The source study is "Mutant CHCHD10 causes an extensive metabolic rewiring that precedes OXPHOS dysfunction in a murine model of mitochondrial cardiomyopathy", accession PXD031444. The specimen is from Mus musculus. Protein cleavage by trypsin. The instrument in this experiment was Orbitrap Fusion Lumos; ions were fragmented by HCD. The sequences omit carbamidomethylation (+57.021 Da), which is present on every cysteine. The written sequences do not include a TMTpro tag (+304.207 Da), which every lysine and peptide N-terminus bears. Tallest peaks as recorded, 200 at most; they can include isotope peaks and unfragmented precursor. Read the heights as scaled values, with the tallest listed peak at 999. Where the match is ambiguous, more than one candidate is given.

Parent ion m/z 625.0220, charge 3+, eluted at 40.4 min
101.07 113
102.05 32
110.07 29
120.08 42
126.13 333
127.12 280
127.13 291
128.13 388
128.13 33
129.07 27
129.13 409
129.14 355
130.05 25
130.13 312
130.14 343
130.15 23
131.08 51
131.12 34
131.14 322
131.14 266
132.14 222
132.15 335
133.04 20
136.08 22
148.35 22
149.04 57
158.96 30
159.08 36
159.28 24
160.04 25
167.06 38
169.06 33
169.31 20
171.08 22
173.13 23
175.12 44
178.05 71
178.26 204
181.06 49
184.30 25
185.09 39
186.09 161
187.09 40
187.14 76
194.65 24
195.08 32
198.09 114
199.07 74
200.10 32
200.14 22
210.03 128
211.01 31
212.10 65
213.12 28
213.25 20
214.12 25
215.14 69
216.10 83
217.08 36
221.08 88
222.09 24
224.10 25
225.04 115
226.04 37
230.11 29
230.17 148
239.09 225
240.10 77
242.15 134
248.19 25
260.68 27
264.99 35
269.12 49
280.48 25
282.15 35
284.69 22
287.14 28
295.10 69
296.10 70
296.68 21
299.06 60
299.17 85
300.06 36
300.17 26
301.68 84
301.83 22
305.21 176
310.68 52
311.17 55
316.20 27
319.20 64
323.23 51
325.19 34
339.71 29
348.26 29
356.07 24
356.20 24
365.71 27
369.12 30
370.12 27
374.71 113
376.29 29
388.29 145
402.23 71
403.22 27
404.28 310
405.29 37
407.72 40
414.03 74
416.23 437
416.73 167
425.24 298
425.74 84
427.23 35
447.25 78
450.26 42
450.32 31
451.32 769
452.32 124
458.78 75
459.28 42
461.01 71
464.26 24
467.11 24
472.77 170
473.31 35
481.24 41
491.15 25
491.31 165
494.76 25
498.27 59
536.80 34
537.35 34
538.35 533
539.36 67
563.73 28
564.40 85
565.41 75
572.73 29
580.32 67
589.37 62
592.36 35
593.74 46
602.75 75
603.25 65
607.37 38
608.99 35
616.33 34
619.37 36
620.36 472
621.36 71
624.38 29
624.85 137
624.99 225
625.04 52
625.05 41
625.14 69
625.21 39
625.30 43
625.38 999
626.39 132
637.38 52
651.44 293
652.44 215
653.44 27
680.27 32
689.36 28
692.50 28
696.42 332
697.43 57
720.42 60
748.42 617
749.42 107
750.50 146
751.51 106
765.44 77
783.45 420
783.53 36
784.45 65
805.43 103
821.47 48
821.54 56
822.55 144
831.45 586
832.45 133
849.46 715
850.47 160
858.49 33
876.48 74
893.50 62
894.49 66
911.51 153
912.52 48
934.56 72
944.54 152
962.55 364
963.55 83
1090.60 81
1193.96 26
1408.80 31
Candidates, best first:
  VSEQTLQSASSK (almost certain, 99%)
Monoisotopic mass: 1872.0450 Da
Mass error: -0.4 ppm
Cleavages seen: 10 of 11
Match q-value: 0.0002
Protein match: Synaptojanin-1 (Synj1, Q8CHC4)
Protein positions: 504-515
Taxon: Mus musculus
Precursor neutral mass: 1872.044 Da
Order taken from the database: A9-S10
Ions assigned:
imm(Q): 101.07
imm(E): 102.05
reporter ion: 126.13
reporter ion: 127.12
reporter ion: 127.13
reporter ion: 128.13
reporter ion: 128.13
reporter ion: 129.13
reporter ion: 129.14
reporter ion: 130.13
reporter ion: 130.14
reporter ion: 130.15
SA-CO internal: 131.08
reporter ion: 131.14
reporter ion: 131.14
reporter ion: 132.14
reporter ion: 132.15
SA internal: 159.08
TL-CO internal: 187.14
QS-H2O internal: 198.09
SE-H2O internal: 199.07
QT-H2O internal: 212.10
TL internal: 215.14
QS internal: 216.10
SE internal: 217.08
QT internal: 230.11
LQ internal: 242.15
y2-H2O^2: 260.68
QSA-H2O internal: 269.12
QSA internal: 287.14
tag ion: 305.21
y4-H2O^2: 339.71
a1: 376.29
b1: 404.28
b1 M+1: 405.29
y6-H2O^2: 447.25
y1: 451.32
y1 M+1: 452.32
b2-H2O: 473.31
b2: 491.31
y2: 538.35
y2 M+1: 539.36
a3: 592.36
y3-H2O: 607.37
b3: 620.36
b3 M+1: 621.36
y4: 696.42
y4 M+1: 697.43
a4: 720.42
b4: 748.42
b4 M+1: 749.42
y5-H2O: 765.44
y5: 783.45
y5 M+1: 784.45
a5: 821.47
b5-H2O: 831.45
b5-H2O M+1: 832.45
b5: 849.46
b5 M+1: 850.47
y6-H2O: 893.50
y6-NH3: 894.49
y6: 911.51
y6 M+1: 912.52
b6-H2O: 944.54
b6: 962.55
b6 M+1: 963.55
b7: 1090.60